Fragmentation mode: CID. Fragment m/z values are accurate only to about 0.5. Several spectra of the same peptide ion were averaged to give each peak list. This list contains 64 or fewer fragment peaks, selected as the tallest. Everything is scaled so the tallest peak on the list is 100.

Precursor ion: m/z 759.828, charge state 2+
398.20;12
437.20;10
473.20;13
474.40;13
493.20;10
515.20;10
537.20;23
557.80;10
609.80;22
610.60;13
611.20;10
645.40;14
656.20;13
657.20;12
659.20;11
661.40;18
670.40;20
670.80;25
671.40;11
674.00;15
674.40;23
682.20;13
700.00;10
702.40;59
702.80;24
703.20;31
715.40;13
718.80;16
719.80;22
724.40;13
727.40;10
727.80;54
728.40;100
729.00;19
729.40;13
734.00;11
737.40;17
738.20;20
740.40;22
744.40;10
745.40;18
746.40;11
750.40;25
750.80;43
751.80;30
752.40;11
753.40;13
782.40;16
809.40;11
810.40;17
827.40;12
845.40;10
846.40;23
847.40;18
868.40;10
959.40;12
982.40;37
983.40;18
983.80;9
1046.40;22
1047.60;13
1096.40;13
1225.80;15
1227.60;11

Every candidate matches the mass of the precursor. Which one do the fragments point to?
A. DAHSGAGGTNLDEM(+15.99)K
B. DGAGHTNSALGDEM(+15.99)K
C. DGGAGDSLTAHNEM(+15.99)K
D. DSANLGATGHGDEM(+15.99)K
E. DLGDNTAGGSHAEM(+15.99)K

The answer is C. Matched b and y ions: 4 for A, 6 for B, 15 for C, 5 for D and 7 for E.

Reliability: 99%
Assigned peaks:
b6	473.20
y4	537.20
y11^2	609.80
y5	674.40
y14^2	702.40
y6-NH3	728.40
y6	745.40
parent-H2O^2	750.80
b10-H2O	827.40
b10	845.40
y7	846.40
y8	959.40
b11	982.40
b11 M+1	983.40
y9	1046.40
y9 M+1	1047.60
b12	1096.40